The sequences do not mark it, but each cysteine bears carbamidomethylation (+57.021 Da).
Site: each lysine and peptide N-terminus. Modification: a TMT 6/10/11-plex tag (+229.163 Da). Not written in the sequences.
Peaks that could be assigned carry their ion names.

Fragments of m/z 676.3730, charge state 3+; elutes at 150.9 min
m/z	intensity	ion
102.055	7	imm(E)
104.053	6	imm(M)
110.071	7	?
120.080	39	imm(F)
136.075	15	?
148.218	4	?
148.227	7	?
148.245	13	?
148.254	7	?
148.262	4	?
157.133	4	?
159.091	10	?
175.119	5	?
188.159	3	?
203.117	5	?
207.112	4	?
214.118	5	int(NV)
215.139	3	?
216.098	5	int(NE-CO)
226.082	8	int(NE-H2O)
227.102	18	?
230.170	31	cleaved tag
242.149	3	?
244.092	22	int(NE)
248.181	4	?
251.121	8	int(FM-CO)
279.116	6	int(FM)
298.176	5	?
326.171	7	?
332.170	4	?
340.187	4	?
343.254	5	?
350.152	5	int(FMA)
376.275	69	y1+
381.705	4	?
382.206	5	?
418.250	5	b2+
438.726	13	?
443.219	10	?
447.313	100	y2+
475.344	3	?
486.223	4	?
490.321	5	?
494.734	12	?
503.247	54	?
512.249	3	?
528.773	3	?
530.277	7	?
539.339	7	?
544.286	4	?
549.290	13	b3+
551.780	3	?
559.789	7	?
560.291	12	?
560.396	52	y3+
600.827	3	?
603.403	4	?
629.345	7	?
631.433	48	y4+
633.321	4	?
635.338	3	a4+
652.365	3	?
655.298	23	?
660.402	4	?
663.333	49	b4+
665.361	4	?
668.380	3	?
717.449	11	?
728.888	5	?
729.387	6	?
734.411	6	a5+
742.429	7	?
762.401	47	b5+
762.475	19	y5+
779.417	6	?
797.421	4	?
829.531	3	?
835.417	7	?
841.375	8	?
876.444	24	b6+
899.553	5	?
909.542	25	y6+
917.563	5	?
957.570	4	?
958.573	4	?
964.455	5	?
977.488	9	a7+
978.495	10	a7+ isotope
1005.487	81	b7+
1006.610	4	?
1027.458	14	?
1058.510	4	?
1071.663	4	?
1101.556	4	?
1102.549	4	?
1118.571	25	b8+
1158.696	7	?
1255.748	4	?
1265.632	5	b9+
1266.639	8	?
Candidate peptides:
1) TSMNVNEIFMAIAK (0.99)
Modifications: only the fixed ones | Intensity explained: 60% | Bond coverage: 12 of 13 | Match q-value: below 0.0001 | From protein: RAB5A, member RAS oncogene family (RAB5A, A0ABI7X7R5) | Organism: Felis catus | Order not shown by the fragments: T1-S2

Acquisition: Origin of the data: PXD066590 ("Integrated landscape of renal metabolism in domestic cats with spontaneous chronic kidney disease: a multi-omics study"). Origin (species): Felis catus. Conditions of this sample: material: kidney medulla. The proteins underwent trypsin digestion. Note that the instrument was Orbitrap Fusion Lumos.